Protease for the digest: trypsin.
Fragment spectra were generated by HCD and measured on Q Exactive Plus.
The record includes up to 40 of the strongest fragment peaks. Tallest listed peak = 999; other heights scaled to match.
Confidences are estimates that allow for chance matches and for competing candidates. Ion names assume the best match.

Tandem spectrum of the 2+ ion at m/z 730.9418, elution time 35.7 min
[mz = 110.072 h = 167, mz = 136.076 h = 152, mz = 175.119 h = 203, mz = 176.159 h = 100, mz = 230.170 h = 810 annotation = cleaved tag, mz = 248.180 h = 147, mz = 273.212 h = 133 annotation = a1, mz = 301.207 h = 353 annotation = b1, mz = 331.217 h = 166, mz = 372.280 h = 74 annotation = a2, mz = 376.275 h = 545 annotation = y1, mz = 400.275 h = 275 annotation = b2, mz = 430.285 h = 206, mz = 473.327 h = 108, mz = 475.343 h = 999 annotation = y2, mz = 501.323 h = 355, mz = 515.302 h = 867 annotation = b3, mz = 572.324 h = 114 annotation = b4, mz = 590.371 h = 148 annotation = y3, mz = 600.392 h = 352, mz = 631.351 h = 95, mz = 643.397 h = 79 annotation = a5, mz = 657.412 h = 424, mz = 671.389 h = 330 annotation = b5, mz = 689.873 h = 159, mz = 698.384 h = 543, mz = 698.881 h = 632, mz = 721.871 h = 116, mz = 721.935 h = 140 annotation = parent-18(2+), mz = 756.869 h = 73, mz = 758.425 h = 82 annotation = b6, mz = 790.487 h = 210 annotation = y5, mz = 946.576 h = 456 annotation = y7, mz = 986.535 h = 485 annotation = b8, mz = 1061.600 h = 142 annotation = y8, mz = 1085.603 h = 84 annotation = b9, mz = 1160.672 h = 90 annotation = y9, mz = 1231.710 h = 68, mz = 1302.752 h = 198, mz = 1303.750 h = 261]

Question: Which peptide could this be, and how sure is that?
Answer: (tmt)-AVDGVSIDVK(tmt)
Reliability: 0.99

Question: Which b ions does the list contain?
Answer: b1, b2, b3, b4, b5, b6, b8 and b9.

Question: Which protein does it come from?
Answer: ABC transporter ATP-binding protein (E8L03_05595, A0ABX6NCV2), residues 300 to 309; it is shared, with other genes numbering 1.